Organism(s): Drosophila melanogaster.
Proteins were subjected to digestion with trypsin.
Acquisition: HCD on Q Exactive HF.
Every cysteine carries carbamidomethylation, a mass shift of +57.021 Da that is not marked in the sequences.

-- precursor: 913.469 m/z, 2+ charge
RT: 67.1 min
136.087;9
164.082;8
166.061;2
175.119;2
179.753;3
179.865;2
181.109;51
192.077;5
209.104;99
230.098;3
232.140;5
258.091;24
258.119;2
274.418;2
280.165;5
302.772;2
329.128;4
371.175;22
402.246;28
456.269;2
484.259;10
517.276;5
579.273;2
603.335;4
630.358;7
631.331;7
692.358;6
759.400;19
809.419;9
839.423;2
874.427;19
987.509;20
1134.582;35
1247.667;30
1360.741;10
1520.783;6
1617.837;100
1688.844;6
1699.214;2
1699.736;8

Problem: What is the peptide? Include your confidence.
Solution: {"HAPCILFIDEIDAVGR": "99%"}

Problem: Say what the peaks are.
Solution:
175.119 y1
181.109 a2
209.104 b2
230.098 internal PC-CO
232.140 y2
258.091 internal PC
329.128 internal APC
371.175 internal PCI
402.246 y4
484.259 internal PCIL
517.276 y5
579.273 b5
630.358 y6
631.331 internal PCILF
692.358 b6
759.400 y7
809.419 y14 2+
839.423 b7
874.427 y8
987.509 y9
1134.582 y10
1247.667 y11
1360.741 y12
1520.783 y13
1617.837 y14

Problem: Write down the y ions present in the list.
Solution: y1, y2, y4, y5, y6, y7, y8, y9, y10, y11, y12, y13 and y14.

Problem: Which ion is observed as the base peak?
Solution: Ion: y14. m/z: 1617.837. Corresponds to the last 14 residues (PCILFIDEIDAVGR), charge 1+.

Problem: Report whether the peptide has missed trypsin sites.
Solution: There are none.